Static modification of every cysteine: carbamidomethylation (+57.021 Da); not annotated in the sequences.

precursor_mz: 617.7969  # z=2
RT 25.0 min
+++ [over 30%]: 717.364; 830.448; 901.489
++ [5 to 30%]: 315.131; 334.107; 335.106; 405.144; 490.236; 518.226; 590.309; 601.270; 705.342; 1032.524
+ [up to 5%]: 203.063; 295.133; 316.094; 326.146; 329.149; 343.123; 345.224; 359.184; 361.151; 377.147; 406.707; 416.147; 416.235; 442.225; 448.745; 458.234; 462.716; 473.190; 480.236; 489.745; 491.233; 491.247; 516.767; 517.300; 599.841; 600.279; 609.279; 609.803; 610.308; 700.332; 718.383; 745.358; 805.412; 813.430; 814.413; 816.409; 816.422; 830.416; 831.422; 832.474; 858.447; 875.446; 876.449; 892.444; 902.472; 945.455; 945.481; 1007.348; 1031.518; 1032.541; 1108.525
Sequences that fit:
  SDMAIVQNNSR: high
Chemical formula: C48H83N17O19S; Precursor error: +1.7 ppm; Matched intensity: 70%; Cleavages seen: 5 of 10; From protein: GDP-mannose 4,6-dehydratase (gmd, A0ABY6HZN3); Location: 343-353; Observed mass: 1233.579 Da; Residues whose order the peaks leave open: S1-D2, V6-Q7, N8-R11
Peaks accounted for: 490.236 (y4), 717.364 (y6), 359.184 (y6++), 830.448 (y7), 901.489 (y8), 1032.524 (y9), 516.767 (y9++), 334.107 (b3), 405.144 (b4), 518.226 (b5), 745.358 (b7), 600.279 (y5-H2O), 601.270 (y5-NH3), 700.332 (y6-NH3), 316.094 (b3-H2O), 377.147 (a4), 609.279 (precursor-NH3++)

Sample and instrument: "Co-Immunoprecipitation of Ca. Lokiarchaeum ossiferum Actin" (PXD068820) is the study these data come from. Species: Candidatus Lokiarchaeum ossiferum. Recorded for this sample: material: formaldehyde-crosslinked cell lysate; treatment: IgG beads (control); extract: immunoprecipitation, on-bead digest. The proteins were cleaved with trypsin. Mass spectrometer: timsTOF HT.